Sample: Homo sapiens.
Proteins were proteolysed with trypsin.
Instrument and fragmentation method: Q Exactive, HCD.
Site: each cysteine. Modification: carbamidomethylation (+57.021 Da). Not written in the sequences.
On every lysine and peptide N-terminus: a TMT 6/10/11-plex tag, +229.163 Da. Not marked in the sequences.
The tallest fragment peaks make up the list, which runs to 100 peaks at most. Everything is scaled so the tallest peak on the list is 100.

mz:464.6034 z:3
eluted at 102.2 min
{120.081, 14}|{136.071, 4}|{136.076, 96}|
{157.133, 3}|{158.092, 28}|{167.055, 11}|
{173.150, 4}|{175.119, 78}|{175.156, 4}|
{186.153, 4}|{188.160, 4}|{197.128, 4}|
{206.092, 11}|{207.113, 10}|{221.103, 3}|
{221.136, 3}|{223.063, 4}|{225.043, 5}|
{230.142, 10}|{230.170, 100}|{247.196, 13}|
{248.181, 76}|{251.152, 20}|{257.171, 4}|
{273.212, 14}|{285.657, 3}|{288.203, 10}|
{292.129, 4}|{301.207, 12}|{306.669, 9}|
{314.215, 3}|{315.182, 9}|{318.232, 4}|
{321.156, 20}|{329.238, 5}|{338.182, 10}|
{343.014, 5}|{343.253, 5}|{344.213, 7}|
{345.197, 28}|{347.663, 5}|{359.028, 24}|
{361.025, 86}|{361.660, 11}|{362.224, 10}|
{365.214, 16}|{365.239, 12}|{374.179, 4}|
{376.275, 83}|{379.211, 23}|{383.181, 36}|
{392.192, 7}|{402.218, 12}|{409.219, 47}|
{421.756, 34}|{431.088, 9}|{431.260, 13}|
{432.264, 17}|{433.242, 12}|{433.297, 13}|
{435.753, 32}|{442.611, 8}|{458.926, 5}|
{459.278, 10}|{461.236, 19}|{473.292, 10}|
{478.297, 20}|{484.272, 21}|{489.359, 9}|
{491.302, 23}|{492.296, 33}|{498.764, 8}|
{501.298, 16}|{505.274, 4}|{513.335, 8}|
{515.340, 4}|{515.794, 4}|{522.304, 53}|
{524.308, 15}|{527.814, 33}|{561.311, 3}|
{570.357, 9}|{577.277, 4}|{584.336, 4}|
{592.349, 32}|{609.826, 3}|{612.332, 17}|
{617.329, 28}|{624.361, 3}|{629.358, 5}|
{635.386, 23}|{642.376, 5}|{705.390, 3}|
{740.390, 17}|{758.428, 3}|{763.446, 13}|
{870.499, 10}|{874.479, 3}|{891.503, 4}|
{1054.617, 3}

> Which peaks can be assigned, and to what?
175.12: y1+ +R; 338.18: y2+ +Y; 409.22: y3+ +A; 522.30: y4+ +L; 635.39: y5+ +L; 763.45: y6+ +Q; 891.50: y7+ +Q; 524.31: y8++ +R; 345.20: b1+ +D; 501.30: b2+ +R; 251.15: b2++; 629.36: b3+ +Q; 315.18: b3++; 379.21: b4++ +Q; 870.50: b5+ +L; 435.75: b5++; 492.30: b6++ +L; 1054.62: b7+ +A; 527.81: b7++; 158.09: y1-NH3+; 321.16: y2-NH3+; 392.19: y3-NH3+; 505.27: y4-NH3+; 874.48: y7-NH3+; 515.79: y8-NH3++; 484.27: b2-NH3+; 612.33: b3-NH3+; 306.67: b3-NH3++; 740.39: b4-NH3+; 458.93: prec-NH3+++; 136.08: imm(Y); 230.17: cleaved tag

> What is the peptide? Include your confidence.
1. DRQQLLAYR (very strong, 99%)